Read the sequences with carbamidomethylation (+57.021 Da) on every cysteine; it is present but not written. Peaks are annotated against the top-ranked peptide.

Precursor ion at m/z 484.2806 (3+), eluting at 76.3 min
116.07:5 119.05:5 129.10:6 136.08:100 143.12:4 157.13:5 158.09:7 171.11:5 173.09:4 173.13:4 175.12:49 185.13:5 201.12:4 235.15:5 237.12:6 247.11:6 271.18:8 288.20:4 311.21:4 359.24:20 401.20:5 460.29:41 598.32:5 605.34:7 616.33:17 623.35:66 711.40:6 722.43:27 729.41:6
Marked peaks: Imm-Y at 136.08; y5 at 623.35; y1 at 175.12; y4 at 460.29; y6 at 722.43; y3 at 359.24; b6 at 616.33; y2-NH3 at 271.18; y5-H2O at 605.34; y1-NH3 at 158.09; b7 at 729.41; b7-H2O at 711.40; internal IA at 185.13; b6-H2O at 598.32; internal SIAE at 401.20; internal IA-CO at 157.13; y2 at 288.20; internal SI at 201.12; b3-H2O at 311.21; internal SI-CO at 173.13; internal TA at 173.09
Proposed peptide: KSIAESIVYTALR 99%
PTMs: none | Monoisotopic mass: 1449.8191 Da | Mass error: +0.6 ppm | Intensity explained: 90% | Bond coverage: 7 of 12 | Precursor neutral mass: 1449.820 Da

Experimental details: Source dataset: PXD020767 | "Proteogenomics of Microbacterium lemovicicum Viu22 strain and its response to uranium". Organism(s): Microbacterium sp. LEw-1055. Experimental condition: strain: Viu22. For digestion, trypsin was used. The mass spectrometer was Q Exactive HF.